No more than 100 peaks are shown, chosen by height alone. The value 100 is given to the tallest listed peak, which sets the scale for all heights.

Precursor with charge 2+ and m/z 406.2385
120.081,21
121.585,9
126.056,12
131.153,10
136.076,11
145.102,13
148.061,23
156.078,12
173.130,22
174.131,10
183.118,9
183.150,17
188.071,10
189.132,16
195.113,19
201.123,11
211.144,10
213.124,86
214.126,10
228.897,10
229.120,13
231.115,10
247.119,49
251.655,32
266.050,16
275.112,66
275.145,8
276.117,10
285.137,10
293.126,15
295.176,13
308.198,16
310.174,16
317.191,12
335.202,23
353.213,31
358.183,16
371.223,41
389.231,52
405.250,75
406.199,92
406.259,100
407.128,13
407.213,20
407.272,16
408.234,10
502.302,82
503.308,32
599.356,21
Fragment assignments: 310.174 y2 +KY, 211.144 b2 +IP, 308.198 b3 +P, 502.302 b5 +PP, 183.150 a2, 136.076 imm(Y), 503.308 b5 isotope
Peptide candidates:
#1 IPPPPKY (65%)
Precursor neutral mass: 810.462 Da

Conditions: The study's record names Lathyrus oleraceus and Aspergillus oryzae RIB40. Recorded for this sample: material: aqueous extract of colonized pea; time: 7 days; medium: whole yellow pea (solid-state fermentation). The protease used was trypsin. The data come from Orbitrap Exploris 480.